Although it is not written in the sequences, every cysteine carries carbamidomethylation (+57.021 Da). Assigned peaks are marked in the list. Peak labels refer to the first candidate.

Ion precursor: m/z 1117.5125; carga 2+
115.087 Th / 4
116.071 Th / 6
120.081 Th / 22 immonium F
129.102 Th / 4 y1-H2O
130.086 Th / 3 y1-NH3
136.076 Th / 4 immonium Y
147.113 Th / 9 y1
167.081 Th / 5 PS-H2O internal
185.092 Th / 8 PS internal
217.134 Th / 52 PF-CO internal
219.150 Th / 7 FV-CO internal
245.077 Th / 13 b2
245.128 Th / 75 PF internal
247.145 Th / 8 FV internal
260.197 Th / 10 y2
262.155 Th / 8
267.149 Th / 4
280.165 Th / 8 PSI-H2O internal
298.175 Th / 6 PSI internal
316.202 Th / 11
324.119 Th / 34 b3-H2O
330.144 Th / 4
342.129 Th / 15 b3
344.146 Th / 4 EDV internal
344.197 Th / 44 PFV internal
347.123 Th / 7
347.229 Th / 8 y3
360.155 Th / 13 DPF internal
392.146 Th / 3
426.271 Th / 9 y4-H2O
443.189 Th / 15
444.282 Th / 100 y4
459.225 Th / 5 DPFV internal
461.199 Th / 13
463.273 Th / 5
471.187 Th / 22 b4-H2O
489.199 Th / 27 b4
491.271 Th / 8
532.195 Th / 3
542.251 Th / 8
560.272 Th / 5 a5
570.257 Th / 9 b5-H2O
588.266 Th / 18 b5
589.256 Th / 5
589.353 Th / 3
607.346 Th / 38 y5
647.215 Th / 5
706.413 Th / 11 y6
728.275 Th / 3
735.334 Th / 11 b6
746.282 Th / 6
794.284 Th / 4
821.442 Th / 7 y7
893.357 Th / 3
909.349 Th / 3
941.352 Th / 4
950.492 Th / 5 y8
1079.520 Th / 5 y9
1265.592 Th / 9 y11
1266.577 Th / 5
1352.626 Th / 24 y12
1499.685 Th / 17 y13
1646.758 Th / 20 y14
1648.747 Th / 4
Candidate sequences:
- EDPFVFFSGEEEDVYPSIK	99%
Modified residues: none
Formula: C104H144N20O35
Theoretical neutral mass: 2233.0103 Da
Precursor mass error: +0.1 ppm
Intensity explained: 83%
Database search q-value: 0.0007
Precursor neutral mass: 2233.010 Da
Residues whose order the peaks leave open: E1-D2, G9-E10

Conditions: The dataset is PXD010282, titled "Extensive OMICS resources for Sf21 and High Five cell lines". The study covers Spodoptera frugiperda and Trichoplusia ni. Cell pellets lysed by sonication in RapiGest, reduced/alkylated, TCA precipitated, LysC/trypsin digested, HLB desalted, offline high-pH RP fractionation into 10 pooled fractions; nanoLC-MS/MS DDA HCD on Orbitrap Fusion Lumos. The sample: strain: Sf21; material: cells; extract: tryptic peptides, high pH reversed-phase prefractionated; method: MaxQuant Andromeda peak list, HCD FTMS. Proteolysis: trypsin. Fragment peaks have been charge-reduced to 1+ wherever their charge could be determined.